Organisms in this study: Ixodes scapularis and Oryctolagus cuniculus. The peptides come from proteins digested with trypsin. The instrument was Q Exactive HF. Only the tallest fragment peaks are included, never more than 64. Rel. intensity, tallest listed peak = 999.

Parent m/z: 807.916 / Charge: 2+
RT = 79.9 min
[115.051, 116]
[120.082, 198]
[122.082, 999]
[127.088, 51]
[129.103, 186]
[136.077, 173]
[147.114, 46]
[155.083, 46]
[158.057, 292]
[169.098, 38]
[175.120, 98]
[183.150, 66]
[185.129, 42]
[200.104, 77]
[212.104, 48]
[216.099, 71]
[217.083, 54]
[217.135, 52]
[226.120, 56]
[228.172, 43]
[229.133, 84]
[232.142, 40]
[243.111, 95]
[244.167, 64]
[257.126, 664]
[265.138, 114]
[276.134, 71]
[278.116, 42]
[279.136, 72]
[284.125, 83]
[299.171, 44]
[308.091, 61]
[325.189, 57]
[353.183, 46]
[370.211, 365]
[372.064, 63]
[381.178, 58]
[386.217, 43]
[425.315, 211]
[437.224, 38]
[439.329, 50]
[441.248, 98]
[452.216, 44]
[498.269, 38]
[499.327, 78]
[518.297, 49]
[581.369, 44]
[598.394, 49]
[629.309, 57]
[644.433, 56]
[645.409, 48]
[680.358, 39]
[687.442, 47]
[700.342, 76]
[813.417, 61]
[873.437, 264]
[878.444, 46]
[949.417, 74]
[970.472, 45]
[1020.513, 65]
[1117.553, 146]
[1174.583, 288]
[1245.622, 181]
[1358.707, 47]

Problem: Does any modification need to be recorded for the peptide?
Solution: Yes, modified as follows: carbamylation on the N-terminus.

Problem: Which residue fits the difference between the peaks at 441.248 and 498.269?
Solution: Gap 57.021: glycine (G), residue mass 57.021.

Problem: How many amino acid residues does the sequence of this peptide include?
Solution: It has 14 residues.

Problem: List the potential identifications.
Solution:
* [+43.0058]-NVLAGPFPEENKEK - fairly confident, 85%
* another sequence or form - doubtful, 15%

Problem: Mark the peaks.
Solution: 120.082 imm. F, 127.088 internal-GP-CO, 129.103 y1-H2O+, 147.114 y1+, 155.083 internal-GP, 158.057 b1+, 185.129 internal-LA, 226.120 internal-AGP, 229.133 a2+, 257.126 b2+, 353.183 b3-NH3+, 370.211 b3+, 437.224 y7++, 441.248 b4+, 498.269 b5+, 518.297 y4+, 873.437 y7+, 1020.513 y8+, 1117.553 y9+, 1174.583 y10+, 1245.622 y11+, 1358.707 y12+

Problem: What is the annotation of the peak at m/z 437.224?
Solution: Ion y7++ is the peak at m/z 437.224: the last 7 residues (PEENKEK), charge 2+.

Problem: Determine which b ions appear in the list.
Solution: b1, b2, b3, b4 and b5.

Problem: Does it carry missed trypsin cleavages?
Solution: The number of missed sites is 1: after K12.

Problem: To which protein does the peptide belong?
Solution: Putative myosin alkali light chain protein (A0A4D5RFL1, Ixodes scapularis), residues 147 to 160; number of other genes with the same peptide: 1.